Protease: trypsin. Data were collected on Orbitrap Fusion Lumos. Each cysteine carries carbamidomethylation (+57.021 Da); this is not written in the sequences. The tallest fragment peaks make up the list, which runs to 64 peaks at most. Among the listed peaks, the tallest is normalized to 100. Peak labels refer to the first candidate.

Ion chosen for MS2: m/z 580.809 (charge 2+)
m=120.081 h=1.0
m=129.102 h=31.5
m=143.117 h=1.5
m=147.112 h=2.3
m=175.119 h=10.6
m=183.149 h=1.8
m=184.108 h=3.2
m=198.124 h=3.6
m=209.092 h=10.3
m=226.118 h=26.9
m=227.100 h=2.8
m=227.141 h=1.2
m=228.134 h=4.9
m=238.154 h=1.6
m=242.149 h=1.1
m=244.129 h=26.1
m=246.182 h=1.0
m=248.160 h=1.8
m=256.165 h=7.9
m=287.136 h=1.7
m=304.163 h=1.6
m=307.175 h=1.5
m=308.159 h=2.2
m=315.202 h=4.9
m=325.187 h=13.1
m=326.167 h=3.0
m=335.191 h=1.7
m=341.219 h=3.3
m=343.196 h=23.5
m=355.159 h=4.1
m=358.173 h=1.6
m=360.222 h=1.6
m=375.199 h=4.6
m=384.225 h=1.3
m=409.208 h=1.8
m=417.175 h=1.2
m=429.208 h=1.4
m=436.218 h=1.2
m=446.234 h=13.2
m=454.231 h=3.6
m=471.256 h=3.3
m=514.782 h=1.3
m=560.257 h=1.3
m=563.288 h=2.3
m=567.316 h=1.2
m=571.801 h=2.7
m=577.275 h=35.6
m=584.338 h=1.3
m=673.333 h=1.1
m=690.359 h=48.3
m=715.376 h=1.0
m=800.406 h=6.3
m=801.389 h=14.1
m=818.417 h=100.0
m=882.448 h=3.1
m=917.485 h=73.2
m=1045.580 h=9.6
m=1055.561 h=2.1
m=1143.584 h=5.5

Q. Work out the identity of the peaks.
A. 818.417: y7; 917.485: y8; 690.359: y6; 577.275: y5; 226.118: b2-18; 244.129: b2; 343.196: b3; 801.389: y7-17; 446.234: y4; 325.187: b3-18; 175.119: y1; 1045.580: y9; 800.406: y7-18; 315.202: a3; 228.134: internal-VQ; 375.199: y3; 454.231: b4-17; 471.256: b4; 341.219: internal-VQL; 326.167: b3-17; 227.100: b2-17; 571.801: p-18^2+; 287.136: y2-17; 304.163: y2; 358.173: y3-17; 429.208: y4-17; 514.782: y9-17^2+; 584.338: b5; 567.316: b5-17; 673.333: y6-17; 242.149: internal-QL; 715.376: b6

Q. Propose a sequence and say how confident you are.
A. {"DKVQLMAAER": "near certain"}